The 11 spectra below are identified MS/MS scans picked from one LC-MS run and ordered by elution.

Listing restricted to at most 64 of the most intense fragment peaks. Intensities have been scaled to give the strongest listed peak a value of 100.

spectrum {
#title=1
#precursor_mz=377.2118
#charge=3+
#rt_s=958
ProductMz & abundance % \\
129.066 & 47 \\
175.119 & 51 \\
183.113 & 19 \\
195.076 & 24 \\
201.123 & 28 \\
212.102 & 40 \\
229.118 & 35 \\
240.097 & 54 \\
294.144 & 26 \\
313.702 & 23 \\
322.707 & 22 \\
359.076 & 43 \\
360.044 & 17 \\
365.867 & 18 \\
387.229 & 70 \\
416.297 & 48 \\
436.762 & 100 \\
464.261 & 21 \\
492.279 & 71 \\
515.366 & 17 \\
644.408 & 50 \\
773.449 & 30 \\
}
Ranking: {"EQVEEVLKR": "99%"}
Precursor error: -0.3 ppm
Intensity explained: 70%
What each peak is: y1 at 175.119; VE-CO internal at 201.123; VE internal at 229.118; b2-H2O at 240.097; y5-H2O 2+ at 313.702; y5 2+ at 322.707; y6 2+ at 387.229; y3 at 416.297; y7 2+ at 436.762; y8-NH3 2+ at 492.279; y4 at 515.366; y5 at 644.408; y6 at 773.449

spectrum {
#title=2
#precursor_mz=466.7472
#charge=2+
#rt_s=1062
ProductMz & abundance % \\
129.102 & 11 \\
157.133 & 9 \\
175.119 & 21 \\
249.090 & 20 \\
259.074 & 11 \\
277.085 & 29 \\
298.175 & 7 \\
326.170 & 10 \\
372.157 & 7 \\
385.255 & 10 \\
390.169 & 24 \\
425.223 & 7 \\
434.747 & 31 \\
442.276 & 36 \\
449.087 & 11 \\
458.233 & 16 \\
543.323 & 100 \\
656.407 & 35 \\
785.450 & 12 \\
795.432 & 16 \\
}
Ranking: {"M[Oxidation]EITGPLR": "99%"}
Precursor error: +0.2 ppm
Intensity explained: 86%
What each peak is: y1 at 175.119; a2 at 249.090; b2-H2O at 259.074; b2 at 277.085; b3-CH4SO at 326.170; b3-H2O at 372.157; y3 at 385.255; b3 at 390.169; parent-CH4SO 2+ at 434.747; y4 at 442.276; parent-NH3 2+ at 458.233; y5 at 543.323; y6 at 656.407; y7 at 785.450

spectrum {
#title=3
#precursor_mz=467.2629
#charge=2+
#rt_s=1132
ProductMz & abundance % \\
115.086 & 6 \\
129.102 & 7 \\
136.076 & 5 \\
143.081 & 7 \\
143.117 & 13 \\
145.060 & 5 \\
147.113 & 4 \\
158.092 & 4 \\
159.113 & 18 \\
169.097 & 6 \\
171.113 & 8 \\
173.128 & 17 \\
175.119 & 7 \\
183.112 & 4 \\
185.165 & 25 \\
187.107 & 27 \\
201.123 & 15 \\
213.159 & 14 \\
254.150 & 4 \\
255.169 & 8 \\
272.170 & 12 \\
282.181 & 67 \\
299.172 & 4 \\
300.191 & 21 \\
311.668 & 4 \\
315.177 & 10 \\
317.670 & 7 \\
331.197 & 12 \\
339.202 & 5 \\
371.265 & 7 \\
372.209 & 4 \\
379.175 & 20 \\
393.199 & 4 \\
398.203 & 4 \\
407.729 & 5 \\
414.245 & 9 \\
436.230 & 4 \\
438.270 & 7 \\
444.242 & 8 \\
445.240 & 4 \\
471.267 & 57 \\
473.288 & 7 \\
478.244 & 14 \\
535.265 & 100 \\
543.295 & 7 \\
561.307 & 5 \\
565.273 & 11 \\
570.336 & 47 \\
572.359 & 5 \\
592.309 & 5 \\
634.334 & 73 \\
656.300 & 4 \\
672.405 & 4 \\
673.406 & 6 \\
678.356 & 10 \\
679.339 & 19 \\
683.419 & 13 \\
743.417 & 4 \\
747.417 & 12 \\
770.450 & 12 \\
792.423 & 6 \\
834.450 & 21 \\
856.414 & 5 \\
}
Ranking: {"VSIVGVGM[Oxidation]R": "99%"}
Precursor error: -0.1 ppm
Intensity explained: 72%
What each peak is: y1-NH3 at 158.092; a2 at 159.113; b2-H2O at 169.097; SI-CO internal at 173.128; y1 at 175.119; SI-H2O internal at 183.112; IV-CO internal at 185.165; b2 at 187.107; SI internal at 201.123; IV internal at 213.159; b3-H2O at 282.181; b3 at 300.191; y3-CH4SO at 315.177; y6 2+ at 317.670; y3 at 379.175; y4-CH4SO at 414.245; b5-H2O at 438.270; y5-CH4SO at 471.267; y4 at 478.244; y5 at 535.265; y6-CH4SO at 570.336; y6 at 634.334; y7-CH4SO at 683.419; y7 at 747.417; y8-CH4SO at 770.450; y8 at 834.450

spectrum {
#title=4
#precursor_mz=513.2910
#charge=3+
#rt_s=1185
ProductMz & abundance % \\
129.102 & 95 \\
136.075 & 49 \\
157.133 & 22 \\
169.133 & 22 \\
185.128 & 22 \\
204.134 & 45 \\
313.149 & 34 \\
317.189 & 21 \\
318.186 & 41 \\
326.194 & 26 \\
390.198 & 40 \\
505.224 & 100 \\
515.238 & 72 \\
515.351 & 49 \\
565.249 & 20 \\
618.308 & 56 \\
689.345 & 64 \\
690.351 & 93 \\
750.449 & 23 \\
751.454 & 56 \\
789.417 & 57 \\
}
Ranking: {"IKPNTPVVAIDADGK": "99%"}
Precursor error: +0.0 ppm
Intensity explained: 50%
What each peak is: y1-H2O at 129.102; y2 at 204.134; PNT internal at 313.149; b6-H2O 2+ at 317.189; b6 2+ at 326.194; y4 at 390.198; y5 at 505.224; y6 at 618.308; y7 at 689.345; b7 at 750.449

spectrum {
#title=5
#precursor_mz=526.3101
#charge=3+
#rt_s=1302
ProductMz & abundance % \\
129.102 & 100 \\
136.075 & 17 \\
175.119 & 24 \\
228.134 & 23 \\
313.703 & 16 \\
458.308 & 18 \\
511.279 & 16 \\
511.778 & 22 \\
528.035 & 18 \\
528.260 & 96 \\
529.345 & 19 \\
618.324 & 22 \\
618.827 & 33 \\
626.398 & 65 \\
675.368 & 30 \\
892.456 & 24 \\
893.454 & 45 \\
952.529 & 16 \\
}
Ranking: {"KVPIGENVNPAVIAR": "90%"}
Precursor error: -0.8 ppm
Intensity explained: 24%
What each peak is: y1 at 175.119; y6 2+ at 313.703; y4 at 458.308; y5 at 529.345; y6 at 626.398

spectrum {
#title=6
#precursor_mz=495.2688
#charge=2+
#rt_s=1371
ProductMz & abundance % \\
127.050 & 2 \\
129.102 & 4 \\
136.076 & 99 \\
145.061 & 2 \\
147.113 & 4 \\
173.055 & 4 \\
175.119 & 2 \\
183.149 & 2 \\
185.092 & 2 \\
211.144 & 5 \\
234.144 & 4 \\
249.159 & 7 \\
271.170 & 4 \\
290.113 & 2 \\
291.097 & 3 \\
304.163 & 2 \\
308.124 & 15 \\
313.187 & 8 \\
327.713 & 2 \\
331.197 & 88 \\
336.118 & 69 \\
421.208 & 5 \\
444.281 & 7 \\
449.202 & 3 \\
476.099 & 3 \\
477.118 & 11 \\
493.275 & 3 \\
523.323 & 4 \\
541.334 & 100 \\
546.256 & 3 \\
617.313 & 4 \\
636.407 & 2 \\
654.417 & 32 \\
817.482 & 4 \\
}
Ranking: {"DGYIPLPSK": "99%"}
Precursor error: +0.1 ppm
Intensity explained: 92%
What each peak is: y1-H2O at 129.102; imm Y at 136.076; a2 at 145.061; y1 at 147.113; b2 at 173.055; IP-CO internal at 183.149; PS internal at 185.092; IP internal at 211.144; y2 at 234.144; y5 2+ at 271.170; a3 at 308.124; y3-H2O at 313.187; y6 2+ at 327.713; y3 at 331.197; b3 at 336.118; a4 at 421.208; y4 at 444.281; b4 at 449.202; y5-H2O at 523.323; y5 at 541.334; b5 at 546.256; y6-H2O at 636.407; y6 at 654.417; y7 at 817.482

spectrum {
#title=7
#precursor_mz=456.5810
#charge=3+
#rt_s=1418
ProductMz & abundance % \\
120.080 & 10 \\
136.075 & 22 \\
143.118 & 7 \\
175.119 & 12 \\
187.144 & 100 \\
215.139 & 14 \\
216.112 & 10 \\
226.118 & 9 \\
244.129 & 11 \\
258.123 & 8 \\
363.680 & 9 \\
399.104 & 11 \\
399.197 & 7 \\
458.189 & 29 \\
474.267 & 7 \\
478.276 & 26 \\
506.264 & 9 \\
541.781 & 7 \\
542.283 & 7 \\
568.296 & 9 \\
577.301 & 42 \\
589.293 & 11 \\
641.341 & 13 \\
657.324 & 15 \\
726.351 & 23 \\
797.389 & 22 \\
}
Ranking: {"TLAATLAHDVAER": "99%"}
Precursor error: +0.5 ppm
Intensity explained: 66%
What each peak is: y1 at 175.119; a2 at 187.144; b2 at 215.139; AAT-H2O internal at 226.118; AAT internal at 244.129; y6 2+ at 363.680; y7 2+ at 399.197; y4 at 474.267; y9 2+ at 506.264; y10 2+ at 541.781; y10 2+ M+1 at 542.283; y11-H2O 2+ at 568.296; y11 2+ at 577.301; y5 at 589.293; y6 at 726.351; y7 at 797.389

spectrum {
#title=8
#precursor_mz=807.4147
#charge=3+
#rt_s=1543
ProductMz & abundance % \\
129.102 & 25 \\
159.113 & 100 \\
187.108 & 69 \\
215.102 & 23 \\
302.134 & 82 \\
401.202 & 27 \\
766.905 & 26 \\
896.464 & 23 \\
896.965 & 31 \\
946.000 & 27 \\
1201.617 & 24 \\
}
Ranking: {"SVDVEVTSAFALNQEQQDKLAK": "90%"}
Precursor error: -0.3 ppm
Intensity explained: 100%
What each peak is: y1-H2O at 129.102; a2 at 159.113; b2 at 187.108; VD internal at 215.102; b3 at 302.134; b4 at 401.202; y13 2+ at 766.905; y16 2+ at 896.464; y16 2+ M+1 at 896.965; y17 2+ at 946.000; y10 at 1201.617

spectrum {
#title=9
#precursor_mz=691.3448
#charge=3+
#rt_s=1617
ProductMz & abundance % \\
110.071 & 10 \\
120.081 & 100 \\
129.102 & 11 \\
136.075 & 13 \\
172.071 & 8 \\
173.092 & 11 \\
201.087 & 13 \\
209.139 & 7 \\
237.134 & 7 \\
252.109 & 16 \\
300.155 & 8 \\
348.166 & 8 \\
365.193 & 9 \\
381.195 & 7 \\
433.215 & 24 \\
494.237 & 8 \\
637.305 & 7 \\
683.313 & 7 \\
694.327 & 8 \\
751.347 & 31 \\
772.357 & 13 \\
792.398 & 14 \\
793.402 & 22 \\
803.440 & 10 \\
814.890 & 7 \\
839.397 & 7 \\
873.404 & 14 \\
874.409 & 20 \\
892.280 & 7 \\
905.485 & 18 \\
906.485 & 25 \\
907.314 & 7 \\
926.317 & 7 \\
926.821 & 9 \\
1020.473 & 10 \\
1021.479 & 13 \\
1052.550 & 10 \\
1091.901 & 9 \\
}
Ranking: {"NHLQLEGLFFTNGEHTSK": "90%"}
Precursor error: +0.1 ppm
Intensity explained: 47%
What each peak is: imm H at 110.071; imm F at 120.081; y1-H2O at 129.102; NG internal at 172.071; b2 at 252.109; LEG internal at 300.155; b3-NH3 at 348.166; b3 at 365.193; y7 at 772.357; b7 at 792.398; y8 at 873.404; b8 at 905.485; y9 at 1020.473; b9 at 1052.550

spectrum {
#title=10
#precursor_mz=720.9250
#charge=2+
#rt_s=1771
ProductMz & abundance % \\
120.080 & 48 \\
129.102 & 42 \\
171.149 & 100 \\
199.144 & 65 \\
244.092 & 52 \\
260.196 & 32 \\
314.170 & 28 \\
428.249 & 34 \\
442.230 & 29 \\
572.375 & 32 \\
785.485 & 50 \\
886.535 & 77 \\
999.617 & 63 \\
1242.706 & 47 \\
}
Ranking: {"VVENLTGGVAQLLK": "90%"}
Precursor error: +0.5 ppm
Intensity explained: 84%
What each peak is: y1-H2O at 129.102; a2 at 171.149; b2 at 199.144; EN internal at 244.092; y2 at 260.196; b4 at 442.230; y5 at 572.375; y8 at 785.485; y9 at 886.535; y10 at 999.617; y12 at 1242.706

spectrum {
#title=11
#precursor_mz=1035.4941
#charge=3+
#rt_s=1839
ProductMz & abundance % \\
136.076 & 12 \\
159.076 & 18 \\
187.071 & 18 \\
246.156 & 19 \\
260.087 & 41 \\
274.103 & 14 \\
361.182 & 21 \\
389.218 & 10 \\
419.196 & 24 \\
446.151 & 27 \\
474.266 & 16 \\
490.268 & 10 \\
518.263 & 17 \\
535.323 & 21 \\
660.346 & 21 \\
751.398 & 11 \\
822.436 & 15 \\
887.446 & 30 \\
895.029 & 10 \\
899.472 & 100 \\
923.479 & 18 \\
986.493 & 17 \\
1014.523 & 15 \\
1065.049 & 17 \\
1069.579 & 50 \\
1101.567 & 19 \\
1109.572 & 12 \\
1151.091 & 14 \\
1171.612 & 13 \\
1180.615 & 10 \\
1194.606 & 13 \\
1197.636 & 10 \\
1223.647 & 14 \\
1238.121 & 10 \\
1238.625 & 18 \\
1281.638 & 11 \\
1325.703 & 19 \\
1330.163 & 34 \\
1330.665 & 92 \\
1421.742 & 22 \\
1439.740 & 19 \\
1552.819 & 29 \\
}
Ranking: {"DASGDPSSSTATGTATYLGAALWTASEPYKK": "99%"}
Precursor error: -0.6 ppm
Intensity explained: 48%
What each peak is: imm Y at 136.076; a2 at 159.076; b2 at 187.071; SGD internal at 260.087; b3 at 274.103; PYK internal at 389.218; b5 at 446.151; y4 at 535.323; y6 at 751.398; y7 at 822.436; y8 at 923.479; y19 2+ at 1014.523; y20 2+ at 1065.049; y22 2+ at 1151.091; y23 2+ at 1194.606; y24 2+ at 1238.121; y24 2+ M+1 at 1238.625; y25 2+ at 1281.638; y26 2+ at 1330.163; y26 2+ M+1 at 1330.665; y13 at 1421.742
Apparently also in the isolation window: LM[Oxidation]SAVLNQQGLPAAWLDAR (2+, m/z 1035.54): y2 at 246.156; y3 at 361.182; b4 at 419.196; y4 at 474.266; b5 at 518.263; y5 at 660.346; y8 at 899.472; y10 at 1069.579; b11 at 1171.612; y11 at 1197.636; y12 at 1325.703; y13 at 1439.740; y14 at 1552.819

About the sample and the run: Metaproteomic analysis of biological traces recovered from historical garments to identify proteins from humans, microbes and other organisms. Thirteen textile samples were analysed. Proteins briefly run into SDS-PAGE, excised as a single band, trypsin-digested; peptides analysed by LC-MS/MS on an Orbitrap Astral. Conditions of this sample: material: biological traces on historical clothing; extract: SDS-PAGE single band, trypsin digest. Proteins were proteolysed with trypsin. Data acquired on Orbitrap Astral.